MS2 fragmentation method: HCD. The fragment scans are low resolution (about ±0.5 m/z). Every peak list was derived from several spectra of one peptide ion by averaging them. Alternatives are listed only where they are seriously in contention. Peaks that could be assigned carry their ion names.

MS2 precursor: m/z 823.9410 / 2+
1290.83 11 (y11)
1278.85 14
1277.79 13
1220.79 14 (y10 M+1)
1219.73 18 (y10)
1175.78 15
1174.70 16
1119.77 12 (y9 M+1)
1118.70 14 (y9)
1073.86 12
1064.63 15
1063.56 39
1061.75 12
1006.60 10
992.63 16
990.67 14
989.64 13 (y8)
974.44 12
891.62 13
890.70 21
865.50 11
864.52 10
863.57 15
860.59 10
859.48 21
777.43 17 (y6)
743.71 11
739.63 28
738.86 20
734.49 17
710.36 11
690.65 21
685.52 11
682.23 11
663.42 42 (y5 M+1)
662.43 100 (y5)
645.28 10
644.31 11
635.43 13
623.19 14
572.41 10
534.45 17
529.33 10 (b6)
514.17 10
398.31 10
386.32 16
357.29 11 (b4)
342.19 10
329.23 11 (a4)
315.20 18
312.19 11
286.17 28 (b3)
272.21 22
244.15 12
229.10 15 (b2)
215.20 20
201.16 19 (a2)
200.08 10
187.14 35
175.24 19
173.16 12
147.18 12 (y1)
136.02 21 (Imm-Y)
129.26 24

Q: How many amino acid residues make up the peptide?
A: Residue count: 15.

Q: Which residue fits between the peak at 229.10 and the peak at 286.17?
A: A residue mass of 57.02, that of glycine (G), matches the observed gap of 57.07.

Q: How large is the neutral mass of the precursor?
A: M = (m/z − 1.00728) × 2 = 1645.867 Da.

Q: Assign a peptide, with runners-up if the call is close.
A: IDGAATEVLDPYVRK
Estimated confidence: near certain

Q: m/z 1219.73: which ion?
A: Peak at m/z 1219.73, assigned y10: the last 10 residues (TEVLDPYVRK), charge 1+.